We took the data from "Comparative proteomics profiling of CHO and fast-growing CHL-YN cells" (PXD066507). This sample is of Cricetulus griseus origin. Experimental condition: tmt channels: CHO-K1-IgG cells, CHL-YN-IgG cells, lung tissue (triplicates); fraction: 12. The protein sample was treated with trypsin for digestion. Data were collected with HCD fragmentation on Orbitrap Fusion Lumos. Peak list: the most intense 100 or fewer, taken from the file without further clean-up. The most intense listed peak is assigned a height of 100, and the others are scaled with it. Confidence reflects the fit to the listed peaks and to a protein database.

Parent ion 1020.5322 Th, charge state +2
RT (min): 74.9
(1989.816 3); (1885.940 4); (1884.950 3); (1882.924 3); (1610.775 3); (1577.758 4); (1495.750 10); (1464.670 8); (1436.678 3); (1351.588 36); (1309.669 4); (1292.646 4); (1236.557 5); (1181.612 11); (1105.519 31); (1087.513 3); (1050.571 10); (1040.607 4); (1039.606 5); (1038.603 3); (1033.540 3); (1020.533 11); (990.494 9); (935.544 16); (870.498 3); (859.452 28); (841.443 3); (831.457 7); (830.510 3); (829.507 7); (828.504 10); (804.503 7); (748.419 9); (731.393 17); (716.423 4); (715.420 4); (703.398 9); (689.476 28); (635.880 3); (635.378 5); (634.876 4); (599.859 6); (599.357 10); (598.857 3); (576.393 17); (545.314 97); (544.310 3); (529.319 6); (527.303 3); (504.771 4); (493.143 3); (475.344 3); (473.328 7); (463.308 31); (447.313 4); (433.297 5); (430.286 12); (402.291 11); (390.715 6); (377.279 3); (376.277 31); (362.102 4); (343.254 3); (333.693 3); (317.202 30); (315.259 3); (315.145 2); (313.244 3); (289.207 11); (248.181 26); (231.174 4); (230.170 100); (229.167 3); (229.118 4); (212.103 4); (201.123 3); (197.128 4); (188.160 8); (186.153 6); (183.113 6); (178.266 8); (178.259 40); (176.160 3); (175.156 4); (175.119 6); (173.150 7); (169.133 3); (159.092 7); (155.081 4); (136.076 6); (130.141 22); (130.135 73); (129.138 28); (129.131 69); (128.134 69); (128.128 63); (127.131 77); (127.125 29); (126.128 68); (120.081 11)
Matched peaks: 376.277 = y1 +K(tmt), 463.308 = y2 +S, 576.393 = y3 +L, 689.476 = y4 +L, 804.503 = y5 +D, 935.544 = y6 +M, 1050.571 = y7 +D, 1181.612 = y8 +M, 1309.669 = y9 +Q, 1495.750 = y10 +W, 1610.775 = y11 +D, 317.202 = b1 +(tmt)-S, 430.286 = b2 +L, 545.314 = b3 +D, 731.393 = b4 +W, 859.452 = b5 +Q, 990.494 = b6 +M, 1105.519 = b7 +D, 1236.557 = b8 +M, 1351.588 = b9 +D, 1464.670 = b10 +L, 1577.758 = b11 +L, 1033.540 = y7-NH3, 1292.646 = y9-NH3, 527.303 = b3-H2O, 841.443 = b5-H2O, 1087.513 = b7-H2O, 289.207 = a1, 402.291 = a2, 703.398 = a4, 831.457 = a5, 1436.678 = a10, 1020.533 = precursor 2+, 183.113 = int LS-H2O, 201.123 = int LS, 229.118 = int LD, 315.145 = int WQ, 362.102 = int DMD, 493.143 = int MDMD, 159.092 = imm W, 230.170 = cleaved tag, 126.128 = reporter, 127.125 = reporter, 127.131 = reporter, 128.128 = reporter, 128.134 = reporter, 129.131 = reporter, 129.138 = reporter, 130.135 = reporter, 130.141 = reporter, 231.174 = cleaved tag M+1, 377.279 = y1 M+1
Top candidate: (tmt)-SLDWQMDMDLLSK(tmt) (confidence 99%)
Calculated mass: 2039.0473 Da; Mass error: +1.2 ppm; Explained intensity: 80%; Bonds covered: 12 of 12; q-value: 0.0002; Protein's organism: Cricetulus griseus; Stretches of unproven order: none